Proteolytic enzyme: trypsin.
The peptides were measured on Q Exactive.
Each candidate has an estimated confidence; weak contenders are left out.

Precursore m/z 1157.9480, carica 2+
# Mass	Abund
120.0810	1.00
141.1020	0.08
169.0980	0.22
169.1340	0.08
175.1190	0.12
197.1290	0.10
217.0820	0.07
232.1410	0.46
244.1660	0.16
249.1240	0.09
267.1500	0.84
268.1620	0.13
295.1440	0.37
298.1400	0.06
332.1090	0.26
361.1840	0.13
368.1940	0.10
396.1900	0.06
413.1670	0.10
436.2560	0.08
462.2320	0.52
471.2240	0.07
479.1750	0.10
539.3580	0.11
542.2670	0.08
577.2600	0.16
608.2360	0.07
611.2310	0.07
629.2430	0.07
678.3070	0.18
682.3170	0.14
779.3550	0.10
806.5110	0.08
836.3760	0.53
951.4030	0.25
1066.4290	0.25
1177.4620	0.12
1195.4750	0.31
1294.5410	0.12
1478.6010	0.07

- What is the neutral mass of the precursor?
  Neutral mass = 2 × (m/z − 1.00728) = 2313.881 Da.

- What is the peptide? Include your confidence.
  FFTDDLS(ph)DVEDDGTTDTEGR
Confidence: high, 98%

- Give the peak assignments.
  120.0810 = immonium F, 175.1190 = y1+, 217.0820 = int. TD, 232.1410 = y2+, 249.1240 = int. FT, 267.1500 = a2+, 295.1440 = b2+, 332.1090 = int. TDD, 361.1840 = y3+, 368.1940 = a3+, 396.1900 = b3+, 462.2320 = y4+, 479.1750 = int. FTDD, 577.2600 = y5+, 608.2360 = b5-H2O+, 678.3070 = y6+, 779.3550 = y7+, 836.3760 = y8+, 951.4030 = y9+, 1066.4290 = y10+, 1177.4620 = y11-H2O+, 1195.4750 = y11+, 1294.5410 = y12+, 1478.6010 = y14-H3PO4+

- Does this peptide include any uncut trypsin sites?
  None present.

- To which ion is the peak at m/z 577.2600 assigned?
  m/z 577.2600 is assigned as y5+, that is, the last 5 residues (DTEGR), charge 1+.

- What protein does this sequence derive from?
  DUF8032 domain-containing protein (NCU02644, V5IQU8), residues 601 to 620.

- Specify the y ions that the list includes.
  y1, y2, y3, y4, y5, y6, y7, y8, y9, y10, y11 and y12.